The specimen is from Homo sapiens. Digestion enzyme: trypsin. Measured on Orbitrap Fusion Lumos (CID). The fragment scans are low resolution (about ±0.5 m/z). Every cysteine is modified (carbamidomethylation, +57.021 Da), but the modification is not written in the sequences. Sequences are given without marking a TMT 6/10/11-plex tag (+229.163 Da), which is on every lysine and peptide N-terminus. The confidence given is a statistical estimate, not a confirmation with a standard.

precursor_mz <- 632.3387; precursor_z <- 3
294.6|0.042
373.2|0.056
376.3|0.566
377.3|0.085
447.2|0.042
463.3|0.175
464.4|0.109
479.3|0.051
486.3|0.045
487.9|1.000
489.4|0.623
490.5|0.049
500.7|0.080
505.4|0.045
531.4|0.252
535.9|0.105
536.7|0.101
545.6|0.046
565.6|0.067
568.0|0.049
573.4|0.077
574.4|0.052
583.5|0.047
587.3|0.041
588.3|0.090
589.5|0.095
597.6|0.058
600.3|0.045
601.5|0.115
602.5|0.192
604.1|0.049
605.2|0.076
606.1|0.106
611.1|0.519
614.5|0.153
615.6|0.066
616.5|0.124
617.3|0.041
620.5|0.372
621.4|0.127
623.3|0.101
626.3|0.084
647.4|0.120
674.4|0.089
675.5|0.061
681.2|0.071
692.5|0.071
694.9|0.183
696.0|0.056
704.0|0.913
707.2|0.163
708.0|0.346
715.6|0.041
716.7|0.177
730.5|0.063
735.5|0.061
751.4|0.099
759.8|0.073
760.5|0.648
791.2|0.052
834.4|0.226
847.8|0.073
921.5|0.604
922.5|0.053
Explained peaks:
- 376.3: y1
- 377.3: y1 M+1
- 487.9: y6(2+)
- 489.4: y2
- 490.5: y2 M+1
- 531.4: y7(2+)
- 588.3: b3-H2O
- 602.5: y3
- 647.4: b9(2+)
- 694.9: b10-H2O(2+)
- 704.0: b10(2+)
- 730.5: y4
- 735.5: b4
- 751.4: b11-H2O(2+)
- 760.5: b11(2+)
- 834.4: b5
- 921.5: b6
- 922.5: b6 M+1
Call: CSEEVSPM[Oxidation]QLIK - 0.99
Modifications: oxidation on M8
Chemical formula: C75[13C]8H141N17[15N]2O26S2
Stretches of unproven order: C1-E4, P7-M8